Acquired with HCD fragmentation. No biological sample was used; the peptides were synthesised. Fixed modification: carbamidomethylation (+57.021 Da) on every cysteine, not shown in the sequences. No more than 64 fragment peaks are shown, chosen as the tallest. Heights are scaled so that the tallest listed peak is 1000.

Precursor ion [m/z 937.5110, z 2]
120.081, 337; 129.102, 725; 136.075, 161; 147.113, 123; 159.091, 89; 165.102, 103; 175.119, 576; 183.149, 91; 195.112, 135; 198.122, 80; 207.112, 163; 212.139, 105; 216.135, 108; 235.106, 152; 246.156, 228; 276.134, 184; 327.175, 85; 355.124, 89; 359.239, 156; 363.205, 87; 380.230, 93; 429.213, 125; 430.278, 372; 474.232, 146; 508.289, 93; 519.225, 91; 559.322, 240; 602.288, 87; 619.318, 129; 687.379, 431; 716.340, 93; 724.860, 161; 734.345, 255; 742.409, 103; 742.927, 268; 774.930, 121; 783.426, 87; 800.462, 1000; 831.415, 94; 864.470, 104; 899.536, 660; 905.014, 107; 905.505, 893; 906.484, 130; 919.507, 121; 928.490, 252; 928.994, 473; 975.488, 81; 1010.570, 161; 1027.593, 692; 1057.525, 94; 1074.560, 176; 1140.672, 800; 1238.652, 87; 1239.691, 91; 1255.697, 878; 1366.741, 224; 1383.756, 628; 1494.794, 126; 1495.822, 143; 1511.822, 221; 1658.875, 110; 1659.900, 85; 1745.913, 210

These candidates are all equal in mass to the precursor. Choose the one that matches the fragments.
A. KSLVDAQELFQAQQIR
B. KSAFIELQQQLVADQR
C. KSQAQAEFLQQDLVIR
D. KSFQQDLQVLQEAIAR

Option D. How many b and y ions does each candidate match? 5 for A, 4 for B, 4 for C and 21 for D.

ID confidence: confident
Peak annotations: 120.081 (Imm-F) | 175.119 (y1) | 198.122 (b2-H2O) | 207.112 (int SF-CO) | 216.135 (b2) | 235.106 (int SF) | 246.156 (y2) | 276.134 (int FQ) | 359.239 (y3) | 363.205 (b3) | 430.278 (y4) | 474.232 (b4-NH3) | 559.322 (y5) | 602.288 (b5-NH3) | 619.318 (b5) | 687.379 (y6) | 716.340 (b6-H2O) | 734.345 (b6) | 783.426 (y7-NH3) | 800.462 (y7) | 864.470 (y15-H2O 2+) | 899.536 (y8) | 928.490 (precursor-H2O 2+) | 928.994 (precursor-NH3 2+) | 975.488 (b8) | 1010.570 (y9-NH3) | 1027.593 (y9) | 1057.525 (b9-NH3) | 1074.560 (b9) | 1140.672 (y10) | 1255.697 (y11) | 1366.741 (y12-NH3) | 1383.756 (y12) | 1494.794 (y13-NH3) | 1511.822 (y13) | 1658.875 (y14) | 1745.913 (y15)